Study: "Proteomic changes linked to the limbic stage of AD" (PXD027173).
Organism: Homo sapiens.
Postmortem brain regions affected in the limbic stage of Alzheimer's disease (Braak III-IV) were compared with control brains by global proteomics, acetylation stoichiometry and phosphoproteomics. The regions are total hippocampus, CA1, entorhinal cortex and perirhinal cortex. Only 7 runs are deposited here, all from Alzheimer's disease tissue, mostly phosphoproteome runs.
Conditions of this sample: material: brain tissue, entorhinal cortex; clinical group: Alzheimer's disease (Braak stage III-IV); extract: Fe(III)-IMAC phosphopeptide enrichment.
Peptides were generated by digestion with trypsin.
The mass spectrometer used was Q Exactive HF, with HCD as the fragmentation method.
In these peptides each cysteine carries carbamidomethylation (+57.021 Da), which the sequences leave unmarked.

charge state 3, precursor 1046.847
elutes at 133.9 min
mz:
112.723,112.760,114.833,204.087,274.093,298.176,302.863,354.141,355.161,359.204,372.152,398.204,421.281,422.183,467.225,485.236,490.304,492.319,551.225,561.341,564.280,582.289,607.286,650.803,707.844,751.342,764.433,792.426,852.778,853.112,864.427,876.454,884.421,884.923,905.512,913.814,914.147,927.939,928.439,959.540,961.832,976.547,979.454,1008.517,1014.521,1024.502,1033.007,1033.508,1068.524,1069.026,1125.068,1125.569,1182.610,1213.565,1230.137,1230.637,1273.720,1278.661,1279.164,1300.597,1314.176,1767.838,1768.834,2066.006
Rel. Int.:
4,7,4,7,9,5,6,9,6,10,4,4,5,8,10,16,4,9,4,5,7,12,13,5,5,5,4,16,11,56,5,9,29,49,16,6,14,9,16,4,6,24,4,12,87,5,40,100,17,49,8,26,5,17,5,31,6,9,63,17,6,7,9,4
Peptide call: ASGSLS[Phospho]PPILAPLSPGAEISPHDLSLESCR
Match probability: 0.60
Lower-ranked matches: ASGS[Phospho]LSPPILAPLSPGAEISPHDLSLESCR (prob. 0.25); AS[Phospho]GSLSPPILAPLSPGAEISPHDLSLESCR (prob. 0.05)
Same sequence; the site is what is uncertain.
Source protein: SH2B adapter protein 1 (SH2B1, Q9NRF2) | Protein's organism: Homo sapiens | Precursor neutral mass: 3137.519 Da
Assignments for the leading candidate: {"422.18": "y3", "551.23": "y4", "751.34": "y6", "864.43": "y7", "979.45": "y8", "1213.57": "y10", "607.29": "y10(2+)", "1300.60": "y11", "650.80": "y11(2+)", "1767.84": "y16", "884.42": "y16(2+)", "927.94": "y17(2+)", "1033.01": "y19(2+)", "1068.52": "y20(2+)", "1125.07": "y21(2+)", "1230.14": "y23(2+)", "1278.66": "y24(2+)", "1024.50": "y19-NH3(2+)", "398.20": "b5-H2O", "485.24": "b6-H3PO4", "582.29": "b7-H3PO4", "792.43": "b9-H3PO4", "905.51": "b10-H3PO4", "976.55": "b11-H3PO4", "1273.72": "b14-H3PO4", "298.18": "int PLS", "355.16": "int PGAE", "421.28": "int PPIL", "492.32": "int PPILA", "884.92": "y16(2+) iso1", "928.44": "y17(2+) iso1", "1768.83": "y16 iso1"}